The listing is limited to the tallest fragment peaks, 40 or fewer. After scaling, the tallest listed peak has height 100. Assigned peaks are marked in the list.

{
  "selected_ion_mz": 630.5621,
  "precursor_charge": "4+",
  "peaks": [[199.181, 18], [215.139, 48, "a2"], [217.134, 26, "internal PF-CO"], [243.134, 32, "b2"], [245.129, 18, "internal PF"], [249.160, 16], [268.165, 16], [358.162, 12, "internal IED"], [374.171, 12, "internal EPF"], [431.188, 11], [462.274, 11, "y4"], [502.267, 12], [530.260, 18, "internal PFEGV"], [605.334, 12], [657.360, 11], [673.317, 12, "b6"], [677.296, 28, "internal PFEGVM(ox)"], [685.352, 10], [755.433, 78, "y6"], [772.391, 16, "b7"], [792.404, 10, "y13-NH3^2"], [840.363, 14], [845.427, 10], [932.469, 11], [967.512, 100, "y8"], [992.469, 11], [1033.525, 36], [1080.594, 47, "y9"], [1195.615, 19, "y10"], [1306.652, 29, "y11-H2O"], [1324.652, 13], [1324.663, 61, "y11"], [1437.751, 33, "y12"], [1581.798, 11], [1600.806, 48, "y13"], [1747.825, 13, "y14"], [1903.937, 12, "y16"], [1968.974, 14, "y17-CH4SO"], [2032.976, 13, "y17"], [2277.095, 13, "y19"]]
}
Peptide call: IEPFEGVM(ox)YIEDLPDHRPFAK
Confidence: 99%
Mods: oxidation on M8; Chemical formula: C116H171N27O34S; Backbone bonds with an ion: 13 of 20; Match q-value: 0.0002; From protein: Uncharacterized protein (SMACR_00311, A0A8S9A492); Location: 27-47; Species: Sordaria macrospora; Neutral mass: 2518.219 Da; Order taken from the database: I1-E2, P3-F4, P14-D15, H16-R17, P18-K21

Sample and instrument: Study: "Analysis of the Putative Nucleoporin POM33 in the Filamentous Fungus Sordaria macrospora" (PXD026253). Sample species: Sordaria macrospora. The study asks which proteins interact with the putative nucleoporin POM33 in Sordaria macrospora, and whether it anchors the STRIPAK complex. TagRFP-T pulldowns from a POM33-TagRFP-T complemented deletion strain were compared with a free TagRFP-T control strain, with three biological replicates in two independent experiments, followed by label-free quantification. Sample conditions: material: mycelium; medium: biomalt maize medium (BMM), liquid; time: 3 days growth; extract: anti-TagRFP-T pulldown, in-gel tryptic digest. Proteins were digested with trypsin. The mass spectrometer used for acquisition was Q Exactive HF. Peaks come from MaxQuant's processed lists, in which most multiply charged fragments are given as 1+.